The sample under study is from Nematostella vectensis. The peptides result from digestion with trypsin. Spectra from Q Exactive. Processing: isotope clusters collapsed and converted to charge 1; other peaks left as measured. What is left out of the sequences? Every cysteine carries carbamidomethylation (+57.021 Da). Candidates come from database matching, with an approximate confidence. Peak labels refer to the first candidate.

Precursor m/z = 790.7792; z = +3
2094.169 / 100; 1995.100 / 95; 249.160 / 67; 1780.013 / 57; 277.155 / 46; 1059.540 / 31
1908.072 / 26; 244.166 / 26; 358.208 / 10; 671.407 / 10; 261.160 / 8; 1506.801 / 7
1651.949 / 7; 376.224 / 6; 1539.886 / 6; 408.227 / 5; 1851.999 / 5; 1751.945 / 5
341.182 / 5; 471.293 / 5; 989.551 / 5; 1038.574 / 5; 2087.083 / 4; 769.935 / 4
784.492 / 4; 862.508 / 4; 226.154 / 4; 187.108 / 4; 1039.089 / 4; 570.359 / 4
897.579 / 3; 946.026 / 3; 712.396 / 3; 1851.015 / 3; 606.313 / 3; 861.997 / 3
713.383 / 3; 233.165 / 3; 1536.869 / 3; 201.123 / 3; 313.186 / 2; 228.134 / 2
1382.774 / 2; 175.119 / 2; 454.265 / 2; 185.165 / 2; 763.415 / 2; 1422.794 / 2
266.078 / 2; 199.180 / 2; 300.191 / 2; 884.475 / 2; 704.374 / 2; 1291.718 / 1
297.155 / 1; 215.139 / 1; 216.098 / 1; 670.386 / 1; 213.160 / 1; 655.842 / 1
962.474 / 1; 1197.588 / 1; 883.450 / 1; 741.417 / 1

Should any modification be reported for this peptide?
None.

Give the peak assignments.
244.17 is y2, 358.21 is y3, 471.29 is y4, 570.36 is y5, 671.41 is y6, 784.49 is y7, 897.58 is y8, 1382.77 is y12, 769.94 is y13++, 1651.95 is y14, 862.00 is y15++, 1780.01 is y16, 1908.07 is y17, 1995.10 is y18, 2094.17 is y19, 277.16 is b2, 376.22 is b3, 226.15 is y2-H2O, 341.18 is y3-NH3, 454.27 is y4-NH3, 946.03 is y17-NH3++, 989.55 is y18-NH3++, 249.16 is a2, 185.17 is int(IV-CO), 187.11 is int(VS), 201.12 is int(TV), 213.16 is int(IV), 215.14 is int(LT), 216.10 is int(SQ), 228.13 is int(LN), 300.19 is int(IVS)

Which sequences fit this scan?
YIVSQGAIRPLCDLLTVLNPK (99%)